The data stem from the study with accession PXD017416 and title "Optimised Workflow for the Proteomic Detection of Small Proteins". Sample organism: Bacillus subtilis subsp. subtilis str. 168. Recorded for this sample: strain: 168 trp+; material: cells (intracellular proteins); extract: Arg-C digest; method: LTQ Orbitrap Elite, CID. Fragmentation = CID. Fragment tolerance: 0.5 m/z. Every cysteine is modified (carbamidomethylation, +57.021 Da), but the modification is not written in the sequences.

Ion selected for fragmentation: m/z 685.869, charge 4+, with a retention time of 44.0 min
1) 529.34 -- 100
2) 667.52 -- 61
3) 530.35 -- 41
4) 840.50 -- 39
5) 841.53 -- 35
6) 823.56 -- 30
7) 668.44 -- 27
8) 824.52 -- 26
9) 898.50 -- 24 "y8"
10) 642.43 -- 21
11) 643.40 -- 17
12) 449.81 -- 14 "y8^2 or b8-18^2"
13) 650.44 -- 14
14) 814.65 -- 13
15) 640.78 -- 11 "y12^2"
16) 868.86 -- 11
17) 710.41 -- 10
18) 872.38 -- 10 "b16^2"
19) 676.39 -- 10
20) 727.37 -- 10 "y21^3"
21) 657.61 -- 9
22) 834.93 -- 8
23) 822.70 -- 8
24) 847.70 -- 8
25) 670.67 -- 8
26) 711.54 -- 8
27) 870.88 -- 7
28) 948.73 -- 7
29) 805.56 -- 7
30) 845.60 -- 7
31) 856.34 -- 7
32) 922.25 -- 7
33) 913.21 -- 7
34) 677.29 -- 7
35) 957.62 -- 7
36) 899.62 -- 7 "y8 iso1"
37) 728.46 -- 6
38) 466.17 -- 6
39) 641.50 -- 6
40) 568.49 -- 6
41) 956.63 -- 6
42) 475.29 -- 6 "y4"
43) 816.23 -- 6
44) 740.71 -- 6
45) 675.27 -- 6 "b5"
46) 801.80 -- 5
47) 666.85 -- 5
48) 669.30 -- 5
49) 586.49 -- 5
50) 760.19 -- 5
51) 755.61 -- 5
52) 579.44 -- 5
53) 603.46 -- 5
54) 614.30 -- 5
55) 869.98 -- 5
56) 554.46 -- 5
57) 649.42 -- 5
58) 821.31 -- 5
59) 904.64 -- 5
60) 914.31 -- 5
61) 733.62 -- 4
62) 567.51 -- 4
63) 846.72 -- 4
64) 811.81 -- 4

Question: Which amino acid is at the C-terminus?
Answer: That is arginine (R).

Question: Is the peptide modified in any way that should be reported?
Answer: No, nothing to report.

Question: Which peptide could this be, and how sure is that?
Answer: HYFNIGIAADTEKGLLVPVVKNADR
Match probability: 0.99
Not ruled out: none close

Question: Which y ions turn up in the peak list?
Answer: y4, y8, y12 and y21.

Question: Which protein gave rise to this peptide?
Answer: Dihydrolipoyllysine-residue acetyltransferase component of pyruvate dehydrogenase complex (pdhC, P21883), residues 302 to 326.

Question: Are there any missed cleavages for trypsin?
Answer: 2 in total, after K13 and K21.